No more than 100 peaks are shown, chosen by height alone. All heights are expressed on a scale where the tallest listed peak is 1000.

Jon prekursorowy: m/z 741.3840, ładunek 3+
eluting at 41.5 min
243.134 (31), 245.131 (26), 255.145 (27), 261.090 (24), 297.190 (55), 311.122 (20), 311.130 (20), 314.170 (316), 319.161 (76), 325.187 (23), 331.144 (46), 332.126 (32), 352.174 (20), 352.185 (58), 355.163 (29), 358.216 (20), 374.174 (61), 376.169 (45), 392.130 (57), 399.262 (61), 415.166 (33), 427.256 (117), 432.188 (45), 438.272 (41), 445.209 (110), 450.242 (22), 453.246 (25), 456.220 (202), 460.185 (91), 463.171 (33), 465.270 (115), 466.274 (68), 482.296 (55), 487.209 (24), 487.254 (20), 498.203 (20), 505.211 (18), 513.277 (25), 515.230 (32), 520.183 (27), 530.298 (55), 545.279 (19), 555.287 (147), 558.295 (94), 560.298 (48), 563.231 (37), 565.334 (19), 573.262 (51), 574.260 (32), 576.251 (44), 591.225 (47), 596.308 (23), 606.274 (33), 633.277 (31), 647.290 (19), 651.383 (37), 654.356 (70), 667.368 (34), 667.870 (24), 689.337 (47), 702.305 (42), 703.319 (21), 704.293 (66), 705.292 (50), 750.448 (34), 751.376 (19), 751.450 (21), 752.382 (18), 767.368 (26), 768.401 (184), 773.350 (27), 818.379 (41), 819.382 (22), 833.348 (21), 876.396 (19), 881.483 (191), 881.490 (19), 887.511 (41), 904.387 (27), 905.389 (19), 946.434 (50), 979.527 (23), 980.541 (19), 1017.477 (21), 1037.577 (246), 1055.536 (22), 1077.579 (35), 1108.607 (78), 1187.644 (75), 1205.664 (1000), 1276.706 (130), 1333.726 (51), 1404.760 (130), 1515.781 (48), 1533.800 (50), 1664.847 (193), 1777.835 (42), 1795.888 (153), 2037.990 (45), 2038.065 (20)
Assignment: LAELMMEAGAPAGVLNVVHGDK
Probability: 0.99
Modified residues: none
Chemical formula: C96H160N26O30S2
Intensity explained: 69%
Cleavages seen: 17 of 21
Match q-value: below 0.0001
Species: Caulobacter vibrioides
Measured neutral mass: 2221.130 Da
Stretches of unproven order: L1-A2, G13-V14, G20-K22
Ion assignments: {"319.161": "y3", "456.220": "y4", "555.287": "y5", "654.356": "y6", "768.401": "y7", "881.483": "y8", "1037.577": "y10", "1108.607": "y11", "1205.664": "y12", "1276.706": "y13", "1333.726": "y14", "667.368": "y14²⁺", "1404.760": "y15", "1533.800": "y16", "1664.847": "y17", "1795.888": "y18", "2037.990": "y20", "314.170": "b3", "427.256": "b4", "558.295": "b5", "689.337": "b6", "818.379": "b7", "946.434": "b9", "1017.477": "b10", "751.376": "y7-NH3", "1187.644": "y12-H2O", "1515.781": "y16-H2O", "399.262": "a4", "530.298": "a5", "243.134": "EL internal", "245.131": "LM internal", "261.090": "ME internal", "325.187": "PAGV internal", "332.126": "MEA internal", "374.174": "ELM internal", "392.130": "MME internal", "438.272": "PAGVL internal", "445.209": "AELM internal", "463.171": "MMEA internal", "667.870": "y14²⁺ M+1", "752.382": "y7-NH3 M+1", "819.382": "b7 M+1"}

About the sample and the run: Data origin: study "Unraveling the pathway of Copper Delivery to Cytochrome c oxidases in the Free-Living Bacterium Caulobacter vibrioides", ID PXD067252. organism=Caulobacter vibrioides NA1000. Recorded for this sample: strain: NA1000; material: whole cells. Peptides were produced with trypsin as the protease. The mass spectrometer used for acquisition was timsTOF Pro.